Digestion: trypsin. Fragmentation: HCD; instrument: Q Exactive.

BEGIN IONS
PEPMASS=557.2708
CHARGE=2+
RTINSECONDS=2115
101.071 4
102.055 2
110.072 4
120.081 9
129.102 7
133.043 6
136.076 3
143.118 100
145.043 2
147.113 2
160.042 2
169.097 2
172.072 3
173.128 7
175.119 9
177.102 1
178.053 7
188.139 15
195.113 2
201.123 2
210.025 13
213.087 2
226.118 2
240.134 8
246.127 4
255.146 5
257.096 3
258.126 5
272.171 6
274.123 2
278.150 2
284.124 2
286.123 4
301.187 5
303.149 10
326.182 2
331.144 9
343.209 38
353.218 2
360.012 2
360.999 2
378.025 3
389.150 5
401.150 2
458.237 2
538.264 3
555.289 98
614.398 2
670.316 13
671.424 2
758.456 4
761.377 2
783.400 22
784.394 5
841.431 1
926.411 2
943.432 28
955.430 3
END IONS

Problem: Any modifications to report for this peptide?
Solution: Yep: carbamidomethylation on the N-terminus and carbamidomethylation on C2.

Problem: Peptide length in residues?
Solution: Number of residues: 9.

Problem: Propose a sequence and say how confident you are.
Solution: [+57.0215]-IC[+57.0215]LDPDAPR - fairly confident

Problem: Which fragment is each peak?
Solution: C(cam) immonium 133.043, a1 143.118, int. AP 169.097, y1 175.119, int. DP 213.087, int. C[+57.0215]L-CO 246.127, y2-NH3 255.146, y2 272.171, int. C[+57.0215]L 274.123, y5++ 278.150, int. PDA 284.124, a2 303.149, y3-NH3 326.182, b2 331.144, y3 343.209, int. C[+57.0215]LD 389.150, y4 458.237, y5-NH3 538.264, y5 555.289, y6 670.316, y7 783.400, y8-NH3 926.411, y8 943.432